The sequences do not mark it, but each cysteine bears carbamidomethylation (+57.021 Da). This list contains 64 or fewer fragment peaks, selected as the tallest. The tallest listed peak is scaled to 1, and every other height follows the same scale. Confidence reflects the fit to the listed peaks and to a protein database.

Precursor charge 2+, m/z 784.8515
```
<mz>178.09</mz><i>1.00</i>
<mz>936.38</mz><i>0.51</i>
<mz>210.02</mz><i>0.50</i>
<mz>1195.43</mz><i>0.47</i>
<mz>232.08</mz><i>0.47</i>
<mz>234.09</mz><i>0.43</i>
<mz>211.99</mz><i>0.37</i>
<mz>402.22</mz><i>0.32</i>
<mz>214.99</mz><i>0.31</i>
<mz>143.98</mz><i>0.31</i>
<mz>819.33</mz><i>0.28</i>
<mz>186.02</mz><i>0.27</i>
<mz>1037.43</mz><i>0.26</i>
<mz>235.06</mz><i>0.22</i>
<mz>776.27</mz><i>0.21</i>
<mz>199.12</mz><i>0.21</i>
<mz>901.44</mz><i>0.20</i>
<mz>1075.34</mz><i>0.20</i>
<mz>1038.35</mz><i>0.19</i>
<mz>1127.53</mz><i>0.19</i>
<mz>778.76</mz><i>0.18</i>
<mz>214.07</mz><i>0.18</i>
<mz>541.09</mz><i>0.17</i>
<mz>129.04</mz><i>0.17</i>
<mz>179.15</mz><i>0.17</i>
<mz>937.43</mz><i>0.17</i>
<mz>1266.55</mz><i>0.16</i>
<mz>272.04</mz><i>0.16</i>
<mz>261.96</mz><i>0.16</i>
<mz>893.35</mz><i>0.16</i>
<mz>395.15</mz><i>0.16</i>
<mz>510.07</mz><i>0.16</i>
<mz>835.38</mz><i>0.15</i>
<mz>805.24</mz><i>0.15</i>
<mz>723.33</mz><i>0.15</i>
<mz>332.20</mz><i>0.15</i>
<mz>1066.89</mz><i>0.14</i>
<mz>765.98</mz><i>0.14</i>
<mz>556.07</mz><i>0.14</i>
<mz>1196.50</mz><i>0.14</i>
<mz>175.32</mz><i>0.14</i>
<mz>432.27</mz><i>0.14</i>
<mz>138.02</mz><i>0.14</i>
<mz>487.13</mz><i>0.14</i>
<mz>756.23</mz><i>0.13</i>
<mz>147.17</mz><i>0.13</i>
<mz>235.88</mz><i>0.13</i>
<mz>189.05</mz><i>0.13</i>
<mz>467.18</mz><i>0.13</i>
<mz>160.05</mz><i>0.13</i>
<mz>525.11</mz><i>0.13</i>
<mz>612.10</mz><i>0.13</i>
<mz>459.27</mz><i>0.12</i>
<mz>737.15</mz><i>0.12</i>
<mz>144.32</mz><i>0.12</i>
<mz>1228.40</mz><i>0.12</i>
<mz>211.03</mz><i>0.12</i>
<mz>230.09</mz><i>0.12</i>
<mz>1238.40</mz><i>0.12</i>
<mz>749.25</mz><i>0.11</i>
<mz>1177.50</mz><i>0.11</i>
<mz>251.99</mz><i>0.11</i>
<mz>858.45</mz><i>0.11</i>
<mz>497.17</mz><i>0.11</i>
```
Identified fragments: 402.22 [y3 +LNR] | 936.38 [y8] | 1037.43 [y9 +T] | 1195.43 [y11 +GT] | 1266.55 [y12 +A] | 189.05 [b2 +ST] | 1177.50 [y11-18] | 937.43 [y8 isotope] | 1038.35 [y9 isotope] | 1196.50 [y11 isotope]
Putative peptide: STNAGTTCTGTDLNR
Confidence: 0.99
Could also be: none
PTMs: only the fixed ones; Formula: C59H101N21O27S; Monoisotopic mass: 1567.6896 Da; Matched intensity: 19%; Cleavages seen: 6 of 14; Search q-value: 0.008; Residues the ladder does not order: S1-T2, G5-T6, C8-D12, L13-R15

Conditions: Protease used: trypsin. Fragmented by HCD. Fragments were measured at unit resolution, so match them within 0.5 m/z.